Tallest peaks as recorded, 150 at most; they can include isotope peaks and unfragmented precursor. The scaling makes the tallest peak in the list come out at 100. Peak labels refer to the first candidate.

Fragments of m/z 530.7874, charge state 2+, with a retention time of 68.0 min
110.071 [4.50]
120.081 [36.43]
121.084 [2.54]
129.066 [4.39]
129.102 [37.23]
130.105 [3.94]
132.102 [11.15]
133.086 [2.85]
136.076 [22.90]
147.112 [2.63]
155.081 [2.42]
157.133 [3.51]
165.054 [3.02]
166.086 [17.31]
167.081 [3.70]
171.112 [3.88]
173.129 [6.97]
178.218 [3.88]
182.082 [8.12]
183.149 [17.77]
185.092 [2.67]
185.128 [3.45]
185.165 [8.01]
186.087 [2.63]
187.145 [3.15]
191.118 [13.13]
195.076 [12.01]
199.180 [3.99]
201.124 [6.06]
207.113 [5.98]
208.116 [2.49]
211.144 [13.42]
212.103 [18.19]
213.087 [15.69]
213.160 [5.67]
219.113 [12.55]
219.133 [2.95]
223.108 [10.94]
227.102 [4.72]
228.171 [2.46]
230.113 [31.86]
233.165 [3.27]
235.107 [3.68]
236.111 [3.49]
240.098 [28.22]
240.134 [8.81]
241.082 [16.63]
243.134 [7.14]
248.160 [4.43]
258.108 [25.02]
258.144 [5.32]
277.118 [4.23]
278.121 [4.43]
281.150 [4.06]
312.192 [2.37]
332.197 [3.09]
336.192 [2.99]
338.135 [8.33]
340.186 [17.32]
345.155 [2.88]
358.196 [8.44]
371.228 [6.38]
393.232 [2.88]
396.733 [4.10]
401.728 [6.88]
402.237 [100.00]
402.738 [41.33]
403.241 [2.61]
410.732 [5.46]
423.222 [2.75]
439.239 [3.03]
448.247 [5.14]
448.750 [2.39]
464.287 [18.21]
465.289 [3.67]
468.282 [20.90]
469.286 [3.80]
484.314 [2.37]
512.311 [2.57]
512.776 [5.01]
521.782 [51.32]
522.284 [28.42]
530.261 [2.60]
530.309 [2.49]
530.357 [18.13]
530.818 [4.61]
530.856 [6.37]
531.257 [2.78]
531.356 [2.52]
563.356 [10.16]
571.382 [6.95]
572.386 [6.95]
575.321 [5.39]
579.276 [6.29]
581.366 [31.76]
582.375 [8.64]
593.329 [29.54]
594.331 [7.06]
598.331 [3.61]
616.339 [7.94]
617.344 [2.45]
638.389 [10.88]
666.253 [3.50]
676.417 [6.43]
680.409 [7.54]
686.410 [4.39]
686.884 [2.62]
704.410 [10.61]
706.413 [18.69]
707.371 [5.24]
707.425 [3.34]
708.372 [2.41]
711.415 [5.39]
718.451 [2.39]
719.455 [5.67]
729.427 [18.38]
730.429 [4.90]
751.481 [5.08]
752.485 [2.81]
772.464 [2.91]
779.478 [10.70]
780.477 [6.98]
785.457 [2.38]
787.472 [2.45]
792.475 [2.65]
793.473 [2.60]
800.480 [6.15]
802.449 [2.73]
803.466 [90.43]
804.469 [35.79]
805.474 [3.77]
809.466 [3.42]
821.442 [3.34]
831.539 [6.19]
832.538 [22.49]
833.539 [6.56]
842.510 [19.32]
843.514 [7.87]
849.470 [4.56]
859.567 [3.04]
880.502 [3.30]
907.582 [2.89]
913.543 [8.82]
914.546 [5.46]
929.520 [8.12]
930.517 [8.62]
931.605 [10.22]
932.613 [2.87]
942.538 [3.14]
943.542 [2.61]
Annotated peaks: y1 = 166.09 | y2 = 223.11 | y3 = 336.19 | y4 = 464.29 | y5 = 593.33 | y6 = 706.41 | y7 = 803.47 | y7++ = 402.24 | b2 = 258.11 | b8++ = 448.25 | y5-H2O = 575.32 | y7-H2O = 785.46 | y7-H2O++ = 393.23 | b2-H2O = 240.10 | b2-NH3 = 241.08 | b3-NH3 = 338.14 | b5-H2O = 579.28 | b6-H2O = 707.37 | b7-NH3 = 821.44 | b7-H2O++ = 410.73 | b8-H2O++ = 439.24 | a2 = 230.11 | precursor-H2O++ = 521.78 | LG internal = 171.11 | PL-CO internal = 183.15 | PL internal = 211.14 | EP internal = 227.10 | EK-H2O internal = 240.13 | LE internal = 243.13 | EK internal = 258.14 | EPL internal = 340.19 | LEK internal = 371.23 | PLEK internal = 468.28 | LEKL internal = 484.31 | PLEKL internal = 581.37 | PLEKLG internal = 638.39 | imm. F = 120.08 | imm. F 13C = 121.08 | y7++ 13C = 402.74 | y7++ 13C2 = 403.24 | b8++ 13C = 448.75 | y4 13C = 465.29 | PLEK internal 13C = 469.29 | precursor-H2O++ 13C = 522.28 | y5 13C = 594.33 | b6-H2O 13C = 708.37 | y7 13C = 804.47 | y7 13C2 = 805.47
Hits:
1. QEPLEKLGF | firm, 99%
Theoretical neutral mass: 1059.5601 Da
Mass error: +0.2 ppm
Bonds covered: 7 of 8
Protein match: Cytochrome c oxidase assembly protein COX19 (COX19, Q49B96)
Organism: Homo sapiens
Measured neutral mass: 1059.560 Da
Residues whose order the peaks leave open: Q1-E2

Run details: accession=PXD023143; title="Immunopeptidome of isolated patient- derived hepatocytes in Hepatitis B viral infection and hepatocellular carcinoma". The sample was sourced from Homo sapiens. Sample conditions: extract: HLA-I bound peptides (immunoprecipitation). The workflow contained no protease digestion step. Instrument: Orbitrap Fusion Lumos (fragmentation by HCD).